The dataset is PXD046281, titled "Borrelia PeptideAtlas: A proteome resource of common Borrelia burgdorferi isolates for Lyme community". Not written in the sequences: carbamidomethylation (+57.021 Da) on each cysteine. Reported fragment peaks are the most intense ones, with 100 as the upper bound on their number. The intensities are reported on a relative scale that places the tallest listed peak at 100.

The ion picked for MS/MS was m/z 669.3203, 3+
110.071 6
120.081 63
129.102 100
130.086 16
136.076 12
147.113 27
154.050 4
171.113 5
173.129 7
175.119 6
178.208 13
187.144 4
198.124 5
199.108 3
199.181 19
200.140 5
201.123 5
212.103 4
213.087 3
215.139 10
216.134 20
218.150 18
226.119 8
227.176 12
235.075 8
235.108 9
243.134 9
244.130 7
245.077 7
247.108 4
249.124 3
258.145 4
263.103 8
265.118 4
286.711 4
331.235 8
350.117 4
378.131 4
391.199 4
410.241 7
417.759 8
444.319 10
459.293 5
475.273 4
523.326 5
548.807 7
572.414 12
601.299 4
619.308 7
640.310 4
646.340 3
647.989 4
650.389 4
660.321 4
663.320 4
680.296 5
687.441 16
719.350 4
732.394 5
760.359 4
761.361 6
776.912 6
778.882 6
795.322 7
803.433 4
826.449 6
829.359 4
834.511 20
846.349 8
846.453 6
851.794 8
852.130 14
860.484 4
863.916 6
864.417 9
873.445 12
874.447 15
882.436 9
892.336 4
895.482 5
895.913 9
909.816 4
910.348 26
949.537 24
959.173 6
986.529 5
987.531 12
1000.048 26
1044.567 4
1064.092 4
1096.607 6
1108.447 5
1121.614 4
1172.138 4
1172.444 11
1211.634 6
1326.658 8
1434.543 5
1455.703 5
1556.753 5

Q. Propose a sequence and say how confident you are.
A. SKSM[Oxidation]TEDDFDFDKLLAK [very strong]

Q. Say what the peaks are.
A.
147.113: y1
218.150: y2
331.235: y3
444.319: y4
572.414: y5
286.711: y5^2
687.441: y6
834.511: y7
417.759: y7^2
949.537: y8
475.273: y8^2
1096.607: y9
548.807: y9^2
1211.634: y10
1326.658: y11
1455.703: y12
1556.753: y13
778.882: y13^2
895.913: y15^2
640.310: y16^3
216.134: b2
680.296: b6
795.322: b7
910.348: b8
1172.444: b10
1434.543: b12
129.102: y1-18
130.086: y1-17
200.140: y2-18
201.123: y2-17
719.350: y12-18^2
863.916: y15-64^2
198.124: b2-18
199.108: b2-17
846.349: b8-64
892.336: b8-18
1108.447: b10-64
829.359: b14-18^2
647.989: precursor-64^3
663.320: precursor-18^3
199.181: internal LL-28
227.176: internal LL
235.075: internal SM[Oxidation]
235.108: internal DF-28
244.130: internal DK
245.077: internal ED
263.103: internal DF
378.131: internal M[Oxidation]TE
391.199: internal FDK
120.081: imm. F
864.417: y15-64^2 iso1